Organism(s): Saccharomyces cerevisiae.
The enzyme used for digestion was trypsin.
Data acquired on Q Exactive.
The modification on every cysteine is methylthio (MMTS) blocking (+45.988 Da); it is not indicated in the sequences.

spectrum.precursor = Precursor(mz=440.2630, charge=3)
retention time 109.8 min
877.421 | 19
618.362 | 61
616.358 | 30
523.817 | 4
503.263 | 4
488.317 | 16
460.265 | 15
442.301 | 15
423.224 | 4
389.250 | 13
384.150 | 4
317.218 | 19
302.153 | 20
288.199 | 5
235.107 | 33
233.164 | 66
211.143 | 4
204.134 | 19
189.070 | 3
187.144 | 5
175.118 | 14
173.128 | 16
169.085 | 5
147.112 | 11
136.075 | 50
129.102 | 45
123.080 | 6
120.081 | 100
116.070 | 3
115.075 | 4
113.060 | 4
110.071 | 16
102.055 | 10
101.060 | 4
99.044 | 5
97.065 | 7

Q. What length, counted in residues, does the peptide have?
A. 11 amino acid residues.

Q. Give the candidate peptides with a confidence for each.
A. KLSIPYEVTLR
Estimated confidence: 0.99

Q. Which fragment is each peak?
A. immonium E (102.055), immonium Y (136.075), y1 (175.118), y2 (288.199), y3 (389.250), b4 (442.301), y4 (488.317)

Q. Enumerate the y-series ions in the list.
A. y1, y2, y3 and y4.

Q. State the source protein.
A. Trafficking protein particle complex II-specific subunit 120 (TRS120, Q04183), residues 982 to 992.

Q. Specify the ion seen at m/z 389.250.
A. The peak at m/z 389.250 is the ion y3, which here means the last 3 residues (TLR), charge 1+.

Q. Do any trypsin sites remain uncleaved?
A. The number of missed sites is 1: after K1.